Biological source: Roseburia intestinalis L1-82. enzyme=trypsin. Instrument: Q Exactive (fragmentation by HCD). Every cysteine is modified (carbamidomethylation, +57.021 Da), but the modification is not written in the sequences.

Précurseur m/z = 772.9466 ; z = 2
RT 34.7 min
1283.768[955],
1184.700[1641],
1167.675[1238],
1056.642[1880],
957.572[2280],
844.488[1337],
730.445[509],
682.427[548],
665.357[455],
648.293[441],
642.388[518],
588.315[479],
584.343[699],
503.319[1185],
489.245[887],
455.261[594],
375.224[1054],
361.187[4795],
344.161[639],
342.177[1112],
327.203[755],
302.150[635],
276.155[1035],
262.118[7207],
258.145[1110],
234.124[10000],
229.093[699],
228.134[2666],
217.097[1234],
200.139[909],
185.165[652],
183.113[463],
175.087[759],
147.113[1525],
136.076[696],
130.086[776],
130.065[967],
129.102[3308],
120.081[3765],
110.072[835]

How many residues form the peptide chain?
It contains 13 residues.

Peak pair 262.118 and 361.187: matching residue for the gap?
They sit 99.069 apart, and that matches valine (V) (residue mass 99.068).

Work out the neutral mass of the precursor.
Subtract 1.00728 from the m/z and multiply the result by 2: 1543.879 Da.

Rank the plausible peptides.
NFVQVLNNLKVEK - 99%

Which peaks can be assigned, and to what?
Imm-F: 120.081
y1-H2O: 129.102
y1-NH3: 130.086
y1: 147.113
internal VQ-CO: 200.139
internal VQ: 228.134
internal NN: 229.093
a2: 234.124
y2-H2O: 258.145
b2: 262.118
y2: 276.155
internal VQV: 327.203
internal LNN: 342.177
b3-NH3: 344.161
b3: 361.187
y3: 375.224
internal QVLN: 455.261
b4: 489.245
y4: 503.319
y10-NH3++: 584.343
b5: 588.315
y11++: 642.388
y6: 730.445
y7: 844.488
y8: 957.572
y9: 1056.642
y10-NH3: 1167.675
y10: 1184.700
y11: 1283.768

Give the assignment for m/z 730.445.
m/z 730.445 corresponds to y6, i.e. the last 6 residues (NLKVEK), charge 1+.

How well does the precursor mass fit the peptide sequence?
Theoretical m/z = 772.9434, thus error = +4.2 ppm.

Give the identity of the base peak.
For m/z 234.124, the assignment is a2: the first 2 residues (NF), charge 1+, minus CO.